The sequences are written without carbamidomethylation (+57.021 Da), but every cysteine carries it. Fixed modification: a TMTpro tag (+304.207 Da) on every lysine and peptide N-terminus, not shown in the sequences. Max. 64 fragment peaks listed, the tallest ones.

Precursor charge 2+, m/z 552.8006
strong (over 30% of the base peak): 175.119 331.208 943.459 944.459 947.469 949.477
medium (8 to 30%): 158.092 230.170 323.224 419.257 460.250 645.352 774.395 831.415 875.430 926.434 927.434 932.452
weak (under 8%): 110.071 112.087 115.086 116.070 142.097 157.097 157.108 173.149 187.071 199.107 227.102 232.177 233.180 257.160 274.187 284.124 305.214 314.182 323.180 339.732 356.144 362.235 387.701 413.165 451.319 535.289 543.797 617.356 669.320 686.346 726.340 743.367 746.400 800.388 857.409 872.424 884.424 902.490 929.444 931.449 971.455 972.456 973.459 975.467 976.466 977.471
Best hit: GGPEEGVR
Certainty: high
PTMs: only the fixed ones | Error: -2.6 ppm | Explained intensity: 33% | Bond coverage: 6 of 7 | Taxon: Homo sapiens | Observed mass: 1103.587 Da | Order not fixed by the main ion series: P3-E4
Fragment matches:
mz,ion
175.119,y1
331.208,y3
831.415,b6
460.250,y4
645.352,b4
774.395,b5
158.092,y1-NH3
419.257,b2
743.367,y7
686.346,y6
305.214,tag ion
362.235,b1
314.182,y3-NH3
617.356,a4
413.165,internal GPEE
746.400,a5
112.087,immonium R-NH3
257.160,y2-NH3
543.797,prec-H2O++
284.124,internal GPE
356.144,internal PEE
726.340,y7-NH3
669.320,y6-NH3
157.108,y1-H2O
274.187,y2

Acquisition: The sample under study is from Homo sapiens. The proteins were cleaved with trypsin. For these measurements the instrument was Orbitrap Exploris 480 and fragmentation was done by HCD.